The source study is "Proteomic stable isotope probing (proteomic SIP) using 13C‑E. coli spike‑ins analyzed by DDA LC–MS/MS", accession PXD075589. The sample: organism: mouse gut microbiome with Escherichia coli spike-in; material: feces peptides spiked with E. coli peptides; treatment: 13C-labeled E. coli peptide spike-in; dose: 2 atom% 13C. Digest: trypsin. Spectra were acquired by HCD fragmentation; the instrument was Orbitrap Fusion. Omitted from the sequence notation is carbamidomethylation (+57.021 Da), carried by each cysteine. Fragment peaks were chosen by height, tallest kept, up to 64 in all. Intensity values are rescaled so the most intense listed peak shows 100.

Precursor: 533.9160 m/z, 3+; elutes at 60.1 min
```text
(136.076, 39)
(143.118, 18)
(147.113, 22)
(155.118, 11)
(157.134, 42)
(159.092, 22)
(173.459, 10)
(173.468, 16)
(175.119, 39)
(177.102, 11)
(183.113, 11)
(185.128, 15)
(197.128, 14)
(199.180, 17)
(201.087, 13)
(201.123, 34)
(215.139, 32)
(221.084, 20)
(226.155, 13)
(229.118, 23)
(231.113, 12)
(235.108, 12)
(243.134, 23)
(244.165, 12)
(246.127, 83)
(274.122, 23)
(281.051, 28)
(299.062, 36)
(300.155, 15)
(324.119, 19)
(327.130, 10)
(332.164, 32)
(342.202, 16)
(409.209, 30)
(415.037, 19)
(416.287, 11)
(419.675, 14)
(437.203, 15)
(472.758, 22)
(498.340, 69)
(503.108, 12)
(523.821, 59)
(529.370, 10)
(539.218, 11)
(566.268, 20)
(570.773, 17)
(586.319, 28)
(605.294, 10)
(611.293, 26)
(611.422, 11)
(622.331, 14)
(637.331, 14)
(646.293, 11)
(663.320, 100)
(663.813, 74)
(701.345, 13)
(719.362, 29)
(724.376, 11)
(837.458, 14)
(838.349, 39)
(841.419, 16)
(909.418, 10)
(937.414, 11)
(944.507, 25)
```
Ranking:
1) CLWNIEVPNNYR and a sodium ion in place of a proton (+21.982 Da), position not fixed by the fragments 0.90
Fragment matches: 175.119 y1, 566.268 y4, 663.320 y5, 332.164 y5++, 570.773 y9++, 663.813 y10++, 274.122 b2, 838.349 b6, 937.414 b7, 646.293 y5-NH3, 246.127 a2, 136.076 immonium Y, 159.092 immonium W